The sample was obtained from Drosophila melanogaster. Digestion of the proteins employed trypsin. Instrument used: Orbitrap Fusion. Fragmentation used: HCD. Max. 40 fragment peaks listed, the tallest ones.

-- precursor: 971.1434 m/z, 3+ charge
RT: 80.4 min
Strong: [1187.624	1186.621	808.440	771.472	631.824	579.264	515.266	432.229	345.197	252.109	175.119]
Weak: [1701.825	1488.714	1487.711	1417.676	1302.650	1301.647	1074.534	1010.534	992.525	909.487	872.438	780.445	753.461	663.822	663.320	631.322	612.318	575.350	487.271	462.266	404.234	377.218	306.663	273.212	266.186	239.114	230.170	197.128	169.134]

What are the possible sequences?
1) (+229.16)-DSM(+15.99)PPVTTHNVADDWNDPVLSSIR: 99%

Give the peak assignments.
mz,ion
169.134,PV-CO internal
175.119,y1
197.128,PV internal
230.170,whole tag
239.114,TH internal
252.109,HN internal
345.197,b1
404.234,a2
432.229,b2
462.266,y4
515.266,b3-CH4SO
575.350,y5
579.264,b3
612.318,b4-CH4SO
663.320,b10(2+)
663.822,b10(2+) 13C
753.461,y7-H2O
771.472,y7
808.440,b6-CH4SO
872.438,b6
909.487,b7-CH4SO
1010.534,b8-CH4SO
1074.534,b8
1186.621,y10
1187.624,y10 13C
1301.647,y11
1302.650,y11 13C
1487.711,y13
1488.714,y13 13C

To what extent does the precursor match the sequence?
The m/z should be 971.1413 in theory, so the error is +2.2 ppm.

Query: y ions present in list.
y1, y4, y5, y7, y10, y11 and y13.

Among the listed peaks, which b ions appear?
b1, b2, b3, b6, b8 and b10.

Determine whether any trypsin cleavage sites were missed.
None.